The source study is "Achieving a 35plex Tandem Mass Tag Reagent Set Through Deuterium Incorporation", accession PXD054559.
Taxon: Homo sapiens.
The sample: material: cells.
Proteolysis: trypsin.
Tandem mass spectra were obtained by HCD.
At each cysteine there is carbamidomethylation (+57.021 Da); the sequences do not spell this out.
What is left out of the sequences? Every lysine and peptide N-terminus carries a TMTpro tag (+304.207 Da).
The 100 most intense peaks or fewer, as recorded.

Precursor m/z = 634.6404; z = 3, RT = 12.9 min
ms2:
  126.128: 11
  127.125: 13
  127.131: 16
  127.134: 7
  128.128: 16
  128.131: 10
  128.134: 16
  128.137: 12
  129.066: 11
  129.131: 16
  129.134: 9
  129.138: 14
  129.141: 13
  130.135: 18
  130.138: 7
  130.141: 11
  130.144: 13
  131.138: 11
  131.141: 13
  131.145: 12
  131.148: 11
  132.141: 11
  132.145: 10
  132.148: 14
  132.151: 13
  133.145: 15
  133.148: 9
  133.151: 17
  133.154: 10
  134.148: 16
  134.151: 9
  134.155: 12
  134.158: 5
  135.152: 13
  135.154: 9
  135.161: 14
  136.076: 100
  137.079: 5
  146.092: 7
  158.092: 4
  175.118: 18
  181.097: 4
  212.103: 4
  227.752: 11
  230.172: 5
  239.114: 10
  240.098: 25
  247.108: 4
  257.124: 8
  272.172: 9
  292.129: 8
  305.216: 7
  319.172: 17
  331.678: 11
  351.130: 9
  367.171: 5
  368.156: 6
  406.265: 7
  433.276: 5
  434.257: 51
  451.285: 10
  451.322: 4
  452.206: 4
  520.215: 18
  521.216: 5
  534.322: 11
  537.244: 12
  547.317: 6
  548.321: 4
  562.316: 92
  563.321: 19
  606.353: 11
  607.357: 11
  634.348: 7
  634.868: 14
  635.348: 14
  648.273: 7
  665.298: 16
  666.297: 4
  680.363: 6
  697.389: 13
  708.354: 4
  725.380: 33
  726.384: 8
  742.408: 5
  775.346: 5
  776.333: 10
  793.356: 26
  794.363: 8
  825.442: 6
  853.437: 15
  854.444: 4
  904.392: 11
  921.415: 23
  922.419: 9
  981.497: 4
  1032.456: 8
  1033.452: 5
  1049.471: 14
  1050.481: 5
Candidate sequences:
- EQYQQQQQW[Dioxidation]GSR	probable, 90%
PTMs: dioxidation on W9; Formula: C74[13C]7H121N23[15N]2O28; Precursor mass error: +0.3 ppm; Share of listed intensity explained: 83%; Source protein: Heterogeneous nuclear ribonucleoprotein D0 (HNRNPD, Q14103); Species: Homo sapiens
What each peak is: reporter at 126.13; reporter at 127.13; reporter at 127.13; reporter at 127.13; reporter at 128.13; reporter at 128.13; reporter at 128.13; reporter at 128.14; reporter at 129.13; reporter at 129.13; reporter at 129.14; reporter at 129.14; reporter at 130.14; reporter at 130.14; reporter at 130.14; reporter at 130.14; reporter at 131.14; reporter at 131.14; reporter at 131.15; reporter at 131.15; reporter at 132.14; reporter at 132.15; reporter at 132.15; reporter at 132.15; reporter at 133.15; reporter at 133.15; reporter at 133.15; reporter at 133.15; reporter at 134.15; reporter at 134.15; reporter at 134.16; reporter at 134.16; reporter at 135.15; reporter at 135.15; reporter at 135.16; Y immonium at 136.08; Y immonium 13C at 137.08; y1-NH3 at 158.09; y1 at 175.12; int(QQ) at 257.12; int(QY) at 292.13; intact tag at 305.22; y3 at 319.17; a1 at 406.27; b1 at 434.26; y7-H2O++ at 452.21; y4-NH3 at 520.22; y4-NH3 13C at 521.22; a2 at 534.32; y4 at 537.24; b2 at 562.32; b2 13C at 563.32; y5-NH3 at 648.27; y5 at 665.30; y5 13C at 666.30; a3 at 697.39; b3-NH3 at 708.35; b3 at 725.38; b3 13C at 726.38; y6-H2O at 775.35; y6-NH3 at 776.33; y6 at 793.36; y6 13C at 794.36; a4 at 825.44; b4 at 853.44; b4 13C at 854.44; y7-NH3 at 904.39; y7 at 921.42; y7 13C at 922.42; b5 at 981.50; y8-NH3 at 1032.46; y8-NH3 13C at 1033.45; y8 at 1049.47; y8 13C at 1050.48